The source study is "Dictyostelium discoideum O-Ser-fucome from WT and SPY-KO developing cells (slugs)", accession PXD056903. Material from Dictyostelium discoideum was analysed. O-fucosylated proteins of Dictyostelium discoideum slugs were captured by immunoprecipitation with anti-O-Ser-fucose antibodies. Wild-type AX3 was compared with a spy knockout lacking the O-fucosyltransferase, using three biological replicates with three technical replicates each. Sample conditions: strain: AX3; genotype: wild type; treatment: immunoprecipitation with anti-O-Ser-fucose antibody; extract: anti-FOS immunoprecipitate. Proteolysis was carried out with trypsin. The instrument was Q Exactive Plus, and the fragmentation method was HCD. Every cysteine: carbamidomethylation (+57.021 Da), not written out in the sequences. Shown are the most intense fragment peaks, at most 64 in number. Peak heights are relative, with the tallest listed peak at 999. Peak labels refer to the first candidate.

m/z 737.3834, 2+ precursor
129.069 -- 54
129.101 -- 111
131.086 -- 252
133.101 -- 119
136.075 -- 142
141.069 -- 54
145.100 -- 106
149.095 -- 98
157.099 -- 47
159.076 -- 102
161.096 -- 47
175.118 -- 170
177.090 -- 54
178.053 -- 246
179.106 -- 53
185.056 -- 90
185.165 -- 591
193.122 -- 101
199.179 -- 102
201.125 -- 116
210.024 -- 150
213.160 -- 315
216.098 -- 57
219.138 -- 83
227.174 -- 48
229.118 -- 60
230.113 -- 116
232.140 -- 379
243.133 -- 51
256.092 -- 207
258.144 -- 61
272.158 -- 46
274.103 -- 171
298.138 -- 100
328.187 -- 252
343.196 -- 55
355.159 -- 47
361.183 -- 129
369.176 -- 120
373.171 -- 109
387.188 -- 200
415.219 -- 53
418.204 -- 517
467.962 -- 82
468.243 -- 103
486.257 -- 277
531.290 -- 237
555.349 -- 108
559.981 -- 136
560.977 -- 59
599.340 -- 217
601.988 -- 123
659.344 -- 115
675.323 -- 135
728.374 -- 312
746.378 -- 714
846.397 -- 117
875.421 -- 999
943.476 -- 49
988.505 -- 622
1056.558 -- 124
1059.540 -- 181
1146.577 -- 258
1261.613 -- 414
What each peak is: 175.118 y1; 232.140 y2; 361.183 y3; 418.204 y4; 531.290 y5; 659.344 y6; 746.378 y7; 875.421 y8; 988.505 y9; 1059.540 y10; 1146.577 y11; 1261.613 y12; 213.160 b2; 328.187 b3; 415.219 b4; 486.257 b5; 599.340 b6; 943.476 b9; 1056.558 b10; 468.243 b5-H2O; 185.165 a2; 159.076 internal-SA; 201.125 internal-LD-CO; 216.098 internal-SQ; 229.118 internal-LD; 243.133 internal-IE; 256.092 internal-DSA-H2O; 272.158 internal-SAI; 274.103 internal-DSA; 387.188 internal-LDSA
Assignment: VLDSAIESQIGEGR [99%]
Modified residues: none; Calculated monoisotopic mass: 1472.7471 Da; Cleavages seen: 12 of 13; Source protein: Small ribosomal subunit protein eS8 (rps8, Q54E24)